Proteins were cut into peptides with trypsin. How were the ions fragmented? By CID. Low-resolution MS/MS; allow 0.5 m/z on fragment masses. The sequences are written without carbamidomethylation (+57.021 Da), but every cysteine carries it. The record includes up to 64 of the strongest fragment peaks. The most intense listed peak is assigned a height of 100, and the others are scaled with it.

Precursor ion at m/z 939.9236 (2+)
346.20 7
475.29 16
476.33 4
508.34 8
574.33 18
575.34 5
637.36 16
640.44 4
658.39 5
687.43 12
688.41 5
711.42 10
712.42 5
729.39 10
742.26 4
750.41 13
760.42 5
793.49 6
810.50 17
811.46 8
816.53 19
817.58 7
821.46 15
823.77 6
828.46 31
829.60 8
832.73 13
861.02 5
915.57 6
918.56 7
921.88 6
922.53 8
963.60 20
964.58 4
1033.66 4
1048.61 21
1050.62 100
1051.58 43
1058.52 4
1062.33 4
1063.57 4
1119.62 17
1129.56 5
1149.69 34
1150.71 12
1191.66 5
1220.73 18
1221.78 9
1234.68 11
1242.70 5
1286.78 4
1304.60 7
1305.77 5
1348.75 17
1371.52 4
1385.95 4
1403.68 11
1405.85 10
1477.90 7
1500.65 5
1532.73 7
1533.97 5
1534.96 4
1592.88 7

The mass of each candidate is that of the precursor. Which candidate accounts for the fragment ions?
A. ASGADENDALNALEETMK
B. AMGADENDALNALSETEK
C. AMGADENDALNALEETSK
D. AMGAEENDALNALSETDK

Answer: A
Matching the b and y ions to the spectrum gives 18 for A, 4 for B, 4 for C and 1 for D.

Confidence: high, 99%
Ions assigned:
508.34: y4
637.36: y5
742.26: b8-H2O
750.41: y6
760.42: b8
821.46: y7
832.73: y15++
861.02: y16++
918.56: y8-NH3
1048.61: y9
1058.52: b11
1119.62: y10
1129.56: b12
1234.68: y11
1242.70: b13
1348.75: y12
1371.52: b14
1500.65: b15
1592.88: y14